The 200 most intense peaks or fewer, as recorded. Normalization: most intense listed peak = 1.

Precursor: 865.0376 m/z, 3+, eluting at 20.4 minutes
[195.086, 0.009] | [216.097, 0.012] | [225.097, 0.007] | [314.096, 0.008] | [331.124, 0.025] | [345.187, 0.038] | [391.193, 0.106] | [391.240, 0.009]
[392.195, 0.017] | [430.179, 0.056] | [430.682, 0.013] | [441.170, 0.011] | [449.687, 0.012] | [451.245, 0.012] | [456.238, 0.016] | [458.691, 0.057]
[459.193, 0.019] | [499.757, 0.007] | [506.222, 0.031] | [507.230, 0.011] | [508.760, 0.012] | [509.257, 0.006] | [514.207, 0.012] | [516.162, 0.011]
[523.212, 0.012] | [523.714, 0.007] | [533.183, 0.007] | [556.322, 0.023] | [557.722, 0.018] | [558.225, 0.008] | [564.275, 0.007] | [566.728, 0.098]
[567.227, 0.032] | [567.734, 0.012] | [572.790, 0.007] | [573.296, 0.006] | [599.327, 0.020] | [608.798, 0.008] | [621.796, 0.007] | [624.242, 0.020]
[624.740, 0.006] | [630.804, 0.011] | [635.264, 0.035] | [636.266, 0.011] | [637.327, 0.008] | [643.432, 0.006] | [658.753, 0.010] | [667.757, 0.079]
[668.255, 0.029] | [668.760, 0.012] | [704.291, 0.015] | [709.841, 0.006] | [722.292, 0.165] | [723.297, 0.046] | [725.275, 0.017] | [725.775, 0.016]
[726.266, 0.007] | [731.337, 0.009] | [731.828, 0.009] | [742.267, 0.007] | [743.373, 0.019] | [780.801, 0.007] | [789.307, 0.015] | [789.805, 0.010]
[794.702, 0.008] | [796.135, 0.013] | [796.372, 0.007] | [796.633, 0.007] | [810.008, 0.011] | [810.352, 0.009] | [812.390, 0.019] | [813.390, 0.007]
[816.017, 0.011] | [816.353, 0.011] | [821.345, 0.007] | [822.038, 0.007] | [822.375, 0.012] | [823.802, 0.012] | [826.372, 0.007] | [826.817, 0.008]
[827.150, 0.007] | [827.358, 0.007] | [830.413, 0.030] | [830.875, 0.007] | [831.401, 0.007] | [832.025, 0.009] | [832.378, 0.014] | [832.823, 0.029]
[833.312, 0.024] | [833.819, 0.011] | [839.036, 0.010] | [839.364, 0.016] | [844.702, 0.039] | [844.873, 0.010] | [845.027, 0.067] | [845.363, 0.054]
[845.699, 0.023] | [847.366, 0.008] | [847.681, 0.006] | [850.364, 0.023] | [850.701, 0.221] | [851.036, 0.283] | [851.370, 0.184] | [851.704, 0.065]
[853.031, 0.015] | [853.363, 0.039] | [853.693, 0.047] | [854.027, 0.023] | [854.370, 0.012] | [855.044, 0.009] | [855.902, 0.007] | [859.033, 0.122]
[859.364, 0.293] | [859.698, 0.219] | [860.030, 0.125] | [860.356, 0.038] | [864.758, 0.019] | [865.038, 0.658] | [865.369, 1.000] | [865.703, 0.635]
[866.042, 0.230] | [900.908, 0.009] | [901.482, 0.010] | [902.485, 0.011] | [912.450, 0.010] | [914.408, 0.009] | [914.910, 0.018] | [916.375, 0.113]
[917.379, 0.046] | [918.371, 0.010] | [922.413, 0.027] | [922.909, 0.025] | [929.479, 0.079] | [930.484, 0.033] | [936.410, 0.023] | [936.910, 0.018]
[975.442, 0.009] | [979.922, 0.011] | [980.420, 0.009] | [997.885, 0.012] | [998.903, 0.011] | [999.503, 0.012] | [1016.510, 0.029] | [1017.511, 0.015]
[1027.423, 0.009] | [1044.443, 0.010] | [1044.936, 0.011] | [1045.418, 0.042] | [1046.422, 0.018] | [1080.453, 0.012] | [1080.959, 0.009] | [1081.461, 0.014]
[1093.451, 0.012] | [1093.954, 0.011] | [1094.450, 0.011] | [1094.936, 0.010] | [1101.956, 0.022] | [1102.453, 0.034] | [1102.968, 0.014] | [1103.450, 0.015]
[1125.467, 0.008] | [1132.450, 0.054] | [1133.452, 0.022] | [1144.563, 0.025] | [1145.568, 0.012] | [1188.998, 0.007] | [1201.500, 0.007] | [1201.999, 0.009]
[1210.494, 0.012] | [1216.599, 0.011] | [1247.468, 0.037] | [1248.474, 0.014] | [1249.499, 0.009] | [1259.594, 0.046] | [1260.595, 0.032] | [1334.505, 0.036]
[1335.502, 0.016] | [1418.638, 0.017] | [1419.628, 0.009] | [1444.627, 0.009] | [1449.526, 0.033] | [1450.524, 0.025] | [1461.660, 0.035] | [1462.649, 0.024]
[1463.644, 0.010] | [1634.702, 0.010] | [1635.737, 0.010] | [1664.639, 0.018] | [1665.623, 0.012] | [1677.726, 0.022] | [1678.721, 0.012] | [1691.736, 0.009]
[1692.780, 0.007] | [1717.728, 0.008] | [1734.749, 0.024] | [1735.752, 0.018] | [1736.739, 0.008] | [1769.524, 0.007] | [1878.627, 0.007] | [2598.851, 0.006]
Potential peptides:
1) TSRPR[Deamidated]GSSVSQDSDSEGHSEDSER (good, 90%)
Molecular formula: C98H157N35O48
Theoretical neutral mass: 2592.0920 Da
Matched intensity: 70%
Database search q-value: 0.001
Protein: Filaggrin (FLG, P20930)
Assignments: 865.369 parent+++ iso1, 865.038 parent+++, 865.703 parent+++ iso2, 859.364 y7+, 866.042 parent+++ iso3, 722.292 y6+, 859.033 parent-H2O+++, 916.375 y8+, 391.193 y3+, 566.728 y10++, 929.479 b9+, 667.757 y12++, 458.691 y8++, 430.179 y7++, 1132.450 y10+, 917.379 y8+ iso1, 723.297 y6+ iso1, 1259.594 b12+, 1045.418 y9+, 345.187 b3+, 1247.468 y11+, 1334.505 y12+, 635.264 y5+, 1461.660 b14+, 1102.453 b21++ iso1, 930.484 b9+ iso1, 1449.526 y13+, 567.227 y10++ iso1, 1260.595 b12+ iso1, 506.222 y4+, 830.413 b8+, 1016.510 b10+, 832.823 y15++, 668.255 y12++ iso1, 331.124 internal-SQD, 1144.563 b11+, 1450.524 y13+ iso1, 1734.749 b17+, 936.410 b18++, 1101.956 b21++, 1677.726 b16+, 1133.452 y10+ iso1, 624.242 y11++, 599.327 b5+, 743.373 b7+, 812.390 b8-H2O+, 459.193 y8++ iso1, 936.910 b18++ iso1, 557.722 y10-H2O++, 1046.422 y9+ iso1, 1664.639 y15+, 1735.752 b17+ iso1, 725.275 y13++, 392.195 y3+ iso1, 456.238 b9-H2O++, 1335.502 y12+ iso1, 725.775 y13++ iso1, 1017.511 b10+ iso1, 704.291 y6-H2O+, 789.307 y14++, 1248.474 y11+ iso1, 430.682 y7++ iso1, 523.212 y9++, 567.734 y10++ iso2, 449.687 y8-H2O++, 1145.568 b11+ iso1, 1678.721 b16+ iso1, 514.207 y9-H2O++, 997.885 y19++, 508.760 b10++, 823.802 y15-H2O++, 1093.451 b21-NH3++, 216.097 internal-SQ, 668.760 y12++ iso2, 1044.936 b20++ iso1, 636.266 y5+ iso1, 507.230 y4+ iso1, 979.922 b19++, 1094.450 b21-NH3++ iso2, 902.485 a9+ iso1, 1093.954 b21-NH3++ iso1, 901.482 a9+, 658.753 y12-H2O++, 1044.443 b20++, 789.805 y14++ iso1, 912.450 b9-NH3+, 980.420 b19++ iso1, 731.337 b14++, 195.086 internal-GH, 1444.627 b14-NH3+, 1201.999 b23-NH3++ iso1, 1717.728 b17-NH3+, 558.225 y10-H2O++ iso1, 225.097 internal-HS, 564.275 b11-NH3++, 572.790 b11++, 621.796 b12-NH3++, 523.714 y9++ iso1, 499.757 b10-H2O++, 813.390 b8-H2O+ iso1, 1201.500 b23-NH3++, 624.740 y11++ iso1, 573.296 b11++ iso1, 509.257 b10++ iso1

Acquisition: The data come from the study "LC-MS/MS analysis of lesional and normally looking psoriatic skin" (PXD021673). The sample derives from Homo sapiens. Recorded for this sample: material: healthy skin; clinical group: healthy volunteer. Digestion was done with trypsin. How were the spectra acquired? On Q Exactive, using HCD.